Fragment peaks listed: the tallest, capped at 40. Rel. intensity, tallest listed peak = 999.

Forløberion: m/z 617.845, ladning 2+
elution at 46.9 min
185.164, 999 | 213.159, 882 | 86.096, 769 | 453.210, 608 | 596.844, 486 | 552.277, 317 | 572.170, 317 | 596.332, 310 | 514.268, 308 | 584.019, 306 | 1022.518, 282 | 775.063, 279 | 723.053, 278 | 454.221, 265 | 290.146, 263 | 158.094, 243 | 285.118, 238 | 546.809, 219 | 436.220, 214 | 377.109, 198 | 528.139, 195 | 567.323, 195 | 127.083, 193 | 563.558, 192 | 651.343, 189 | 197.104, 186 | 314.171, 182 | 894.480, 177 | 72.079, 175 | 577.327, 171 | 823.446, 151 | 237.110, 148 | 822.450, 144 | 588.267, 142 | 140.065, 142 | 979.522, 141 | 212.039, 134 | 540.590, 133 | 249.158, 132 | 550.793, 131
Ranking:
#1 VLEAK(+43.01)VVYDR, 0.90
Mods: carbamylation on K5
Formula: C55H91N15O17
Protein: 29 kDa ribonucleoprotein B (L484_024380, W9S7Q1)
Precursor neutral mass: 1233.675 Da
Residues the ladder does not order: V1-L2, E3-A4, D9-R10
Ions assigned: 72.079: imm. V, 86.096: imm. L/I, 158.094: y1-NH3, 185.164: a2, 213.159: b2, 290.146: y2, 314.171: int(LEA), 453.210: y3, 552.277: y4, 567.323: b5-NH3, 651.343: y5, 822.450: y6, 823.446: y6 M+1, 1022.518: y8

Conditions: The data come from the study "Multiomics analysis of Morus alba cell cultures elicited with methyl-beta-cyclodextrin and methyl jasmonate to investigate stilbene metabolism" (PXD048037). The specimen is from Morus alba. Recorded for this sample: material: suspension culture cells; extract: total protein, phenol extraction, tryptic digest. Peptides were produced with trypsin as the protease. Fragment spectra were generated by CID and measured on 6550 iFunnel Q-TOF LC/MS.